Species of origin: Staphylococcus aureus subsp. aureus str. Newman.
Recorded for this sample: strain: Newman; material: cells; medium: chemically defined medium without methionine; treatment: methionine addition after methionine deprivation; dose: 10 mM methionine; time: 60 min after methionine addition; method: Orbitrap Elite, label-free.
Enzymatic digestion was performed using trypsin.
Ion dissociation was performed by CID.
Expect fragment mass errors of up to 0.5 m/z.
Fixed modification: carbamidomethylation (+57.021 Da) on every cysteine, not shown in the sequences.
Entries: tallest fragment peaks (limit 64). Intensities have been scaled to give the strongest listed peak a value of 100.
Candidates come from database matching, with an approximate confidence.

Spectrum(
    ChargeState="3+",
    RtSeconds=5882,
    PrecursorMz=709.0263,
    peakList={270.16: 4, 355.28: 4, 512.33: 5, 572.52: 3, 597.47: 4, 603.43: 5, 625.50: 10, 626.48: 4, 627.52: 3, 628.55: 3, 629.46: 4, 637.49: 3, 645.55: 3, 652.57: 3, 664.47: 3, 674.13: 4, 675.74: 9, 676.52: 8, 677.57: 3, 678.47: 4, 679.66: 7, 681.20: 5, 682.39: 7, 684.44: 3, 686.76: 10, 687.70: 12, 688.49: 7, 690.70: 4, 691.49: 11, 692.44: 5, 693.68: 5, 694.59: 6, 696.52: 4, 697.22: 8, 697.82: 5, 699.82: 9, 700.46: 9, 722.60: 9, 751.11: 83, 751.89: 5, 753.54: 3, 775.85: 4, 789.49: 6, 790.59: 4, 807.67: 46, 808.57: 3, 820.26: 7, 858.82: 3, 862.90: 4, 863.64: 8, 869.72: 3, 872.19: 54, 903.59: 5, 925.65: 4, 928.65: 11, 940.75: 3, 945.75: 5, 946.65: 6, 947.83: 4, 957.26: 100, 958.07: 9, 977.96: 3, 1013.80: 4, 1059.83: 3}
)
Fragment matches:
603.43  y5
629.46  y10++
686.76  y11++
722.60  y12++
751.11  y13++
807.67  y14++
872.19  y15++
928.65  y16++
957.26  y17++
270.16  b3
512.33  b5
625.50  b6
682.39  b7
753.54  b8
664.47  b7-H2O
626.48  b6 iso1
Candidate: VLGLELGADDYM(+15.99)TKPFSPR (prob. 0.99)
Elemental formula: C95H149N23O30S
Intensity explained: 59%
Cleavages seen: 9 of 18
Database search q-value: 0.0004
Residues whose order the peaks leave open: V1-L2, D10-K14, P15-R19